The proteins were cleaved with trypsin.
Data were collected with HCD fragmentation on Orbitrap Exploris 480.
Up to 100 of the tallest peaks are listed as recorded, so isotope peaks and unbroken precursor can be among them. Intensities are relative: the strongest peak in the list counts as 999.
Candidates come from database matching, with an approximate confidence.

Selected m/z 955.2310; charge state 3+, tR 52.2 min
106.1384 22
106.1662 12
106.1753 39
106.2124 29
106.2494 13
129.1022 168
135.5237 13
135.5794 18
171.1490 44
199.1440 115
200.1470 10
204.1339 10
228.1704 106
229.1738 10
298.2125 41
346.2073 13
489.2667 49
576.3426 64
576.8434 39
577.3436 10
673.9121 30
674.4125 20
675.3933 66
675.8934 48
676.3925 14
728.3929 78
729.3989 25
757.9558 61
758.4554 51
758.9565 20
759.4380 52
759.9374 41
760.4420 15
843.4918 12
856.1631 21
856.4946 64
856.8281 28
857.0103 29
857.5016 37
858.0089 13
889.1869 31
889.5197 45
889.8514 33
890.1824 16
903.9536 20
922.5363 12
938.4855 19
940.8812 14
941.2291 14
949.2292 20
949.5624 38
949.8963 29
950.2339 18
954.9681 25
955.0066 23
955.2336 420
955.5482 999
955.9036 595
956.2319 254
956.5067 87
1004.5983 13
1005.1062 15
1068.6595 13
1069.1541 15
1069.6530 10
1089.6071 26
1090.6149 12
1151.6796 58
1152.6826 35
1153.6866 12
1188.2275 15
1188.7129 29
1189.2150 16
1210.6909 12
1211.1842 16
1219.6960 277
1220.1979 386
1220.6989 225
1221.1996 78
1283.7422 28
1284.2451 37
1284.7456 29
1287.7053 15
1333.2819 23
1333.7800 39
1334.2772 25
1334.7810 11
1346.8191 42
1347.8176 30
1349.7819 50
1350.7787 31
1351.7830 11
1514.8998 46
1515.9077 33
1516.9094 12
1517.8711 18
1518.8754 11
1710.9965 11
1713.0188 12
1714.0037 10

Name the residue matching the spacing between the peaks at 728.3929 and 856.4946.
The spacing comes out at 128.1017. That corresponds to lysine (K), residue mass 128.0950.

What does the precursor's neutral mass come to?
2862.671 Da = 3 × (m/z − 1.00728).

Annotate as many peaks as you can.
129.1022 = y1-H2O; 171.1490 = a2; 199.1440 = b2; 200.1470 = b2 isotope; 204.1339 = y2; 228.1704 = int(VK); 229.1738 = int(VK) isotope; 298.2125 = b3; 489.2667 = y5; 576.3426 = y12 2+; 576.8434 = y12 2+ isotope; 577.3436 = y12 2+ 2nd isotope; 673.9121 = b13 2+; 674.4125 = b13 2+ isotope; 675.3933 = y14 2+; 675.8934 = y14 2+ isotope; 676.3925 = y14 2+ 2nd isotope; 728.3929 = y8; 729.3989 = y8 isotope; 757.9558 = b15 2+; 758.4554 = b15 2+ isotope; 758.9565 = b15 2+ 2nd isotope; 759.4380 = y16 2+; 759.9374 = y16 2+ isotope; 760.4420 = y16 2+ 2nd isotope; 843.4918 = y18 2+; 856.1631 = y26 3+; 856.4946 = y9; 857.0103 = b17 2+; 857.5016 = y9 isotope; 889.1869 = y27 3+; 889.5197 = y27 3+ isotope; 889.8514 = y27 3+ 2nd isotope; 890.1824 = y27 3+ 3rd isotope; 949.2292 = p-H2O 3+; 949.5624 = p-NH3 3+; 949.8963 = p-NH3 3+ isotope; 950.2339 = p-NH3 3+ 2nd isotope; 955.2336 = p 3+; 1004.5983 = b20 2+; 1005.1062 = b20 2+ isotope; 1068.6595 = b21 2+; 1069.1541 = b21 2+ isotope; 1069.6530 = b21 2+ 2nd isotope; 1151.6796 = y12; 1152.6826 = y12 isotope; 1153.6866 = y12 2nd isotope; 1188.2275 = b24 2+; 1210.6909 = y25-H2O 2+; 1211.1842 = y25-H2O 2+ isotope; 1219.6960 = y25 2+; 1220.1979 = y25 2+ isotope; 1220.6989 = y25 2+ 2nd isotope; 1221.1996 = y25 2+ 3rd isotope; 1283.7422 = y26 2+; 1284.2451 = y26 2+ isotope; 1284.7456 = y26 2+ 2nd isotope; 1333.2819 = y27 2+; 1333.7800 = y27 2+ isotope; 1334.2772 = y27 2+ 2nd isotope; 1334.7810 = y27 2+ 3rd isotope; 1346.8191 = b13; 1347.8176 = b13 isotope; 1349.7819 = y14; 1350.7787 = y14 isotope; 1351.7830 = y14 2nd isotope; 1514.8998 = b15; 1515.9077 = b15 isotope; 1516.9094 = b15 2nd isotope; 1517.8711 = y16; 1518.8754 = y16 isotope; 1713.0188 = b17

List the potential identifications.
VVVKPVTRPTTPAPAPTPVVKPAAPSTGK, probability 99%